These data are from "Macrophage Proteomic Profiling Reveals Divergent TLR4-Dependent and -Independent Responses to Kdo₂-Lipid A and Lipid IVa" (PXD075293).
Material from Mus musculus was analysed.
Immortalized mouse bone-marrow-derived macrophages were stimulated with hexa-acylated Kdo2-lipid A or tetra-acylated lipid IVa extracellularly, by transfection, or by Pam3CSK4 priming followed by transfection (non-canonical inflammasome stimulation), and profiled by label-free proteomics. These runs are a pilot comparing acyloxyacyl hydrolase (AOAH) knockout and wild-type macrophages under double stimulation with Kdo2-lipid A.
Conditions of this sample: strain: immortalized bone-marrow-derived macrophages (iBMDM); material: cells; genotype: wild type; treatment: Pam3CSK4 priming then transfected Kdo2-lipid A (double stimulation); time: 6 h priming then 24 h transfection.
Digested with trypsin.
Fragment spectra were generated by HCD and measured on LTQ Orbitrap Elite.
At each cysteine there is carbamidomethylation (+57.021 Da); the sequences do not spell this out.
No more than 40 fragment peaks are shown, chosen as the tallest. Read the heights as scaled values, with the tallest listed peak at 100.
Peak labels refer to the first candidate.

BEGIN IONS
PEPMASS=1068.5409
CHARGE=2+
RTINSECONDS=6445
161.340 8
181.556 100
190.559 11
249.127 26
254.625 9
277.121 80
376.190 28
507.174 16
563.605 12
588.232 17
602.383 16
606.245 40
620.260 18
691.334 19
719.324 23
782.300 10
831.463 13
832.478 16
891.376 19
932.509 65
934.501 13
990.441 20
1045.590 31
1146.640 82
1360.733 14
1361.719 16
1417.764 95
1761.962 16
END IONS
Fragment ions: 602.383: y6, 831.463: y8, 932.509: y9, 1045.590: y10, 1146.640: y11, 1360.733: y13, 1417.764: y14, 277.121: b2, 376.190: b3, 606.245: b5, 719.324: b6, 891.376: b8, 990.441: b9, 588.232: b5-H2O, 249.127: a2, 691.334: a6
Candidates, best first: {"M[+31.9898]LVDDIGDVTITNDGATILK": 0.90}
Mods: dioxidation on M1; Precursor mass error: +0.2 ppm; Explained intensity: 71%; Backbone bonds with an ion: 11 of 19; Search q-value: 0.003; Protein: T-complex protein 1 subunit alpha (Tcp1, P11983); Protein's organism: Mus musculus; Observed mass: 2135.067 Da